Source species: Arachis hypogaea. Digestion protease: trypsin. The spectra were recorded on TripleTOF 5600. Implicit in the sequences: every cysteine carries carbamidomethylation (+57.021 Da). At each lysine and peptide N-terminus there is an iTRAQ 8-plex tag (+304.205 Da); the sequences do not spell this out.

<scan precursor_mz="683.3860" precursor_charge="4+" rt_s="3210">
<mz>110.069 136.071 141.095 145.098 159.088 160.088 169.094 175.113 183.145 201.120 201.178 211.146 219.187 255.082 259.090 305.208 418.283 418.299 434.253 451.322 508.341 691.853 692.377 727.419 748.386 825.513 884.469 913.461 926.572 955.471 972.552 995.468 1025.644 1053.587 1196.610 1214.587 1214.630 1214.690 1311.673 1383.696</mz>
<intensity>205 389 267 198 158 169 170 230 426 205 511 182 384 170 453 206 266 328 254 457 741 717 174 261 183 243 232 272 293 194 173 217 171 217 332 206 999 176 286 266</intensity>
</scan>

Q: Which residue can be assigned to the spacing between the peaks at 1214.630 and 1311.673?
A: Gap of 97.043 observed, consistent with residue mass 97.053 for proline (P).

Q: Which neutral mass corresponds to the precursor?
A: That works out to 2729.515 Da: (m/z − 1.00728) × 4.

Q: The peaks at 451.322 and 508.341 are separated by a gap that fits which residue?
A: Gap: 57.019 | Match: glycine (G) | Residue mass: 57.021

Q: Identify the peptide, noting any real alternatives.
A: LHGDWVSDPAIPIVTGFLGK, probability 99%

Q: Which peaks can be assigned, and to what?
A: b8+ 1214.630, y2+ 508.341, b10++ 691.853, y1+ 451.322, b8-H2O+ 1196.610, b1+ 418.299, y6+ 926.572, b9+ 1311.673, b4+ 727.419, y5+ 825.513, Imm-H 110.069, b11++ 748.386, internal IP 211.146, y7+ 1025.644

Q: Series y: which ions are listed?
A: y1, y2, y5, y6 and y7.

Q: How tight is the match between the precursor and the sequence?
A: The theoretical value, m/z 683.3914, yields a relative error of -7.9 ppm.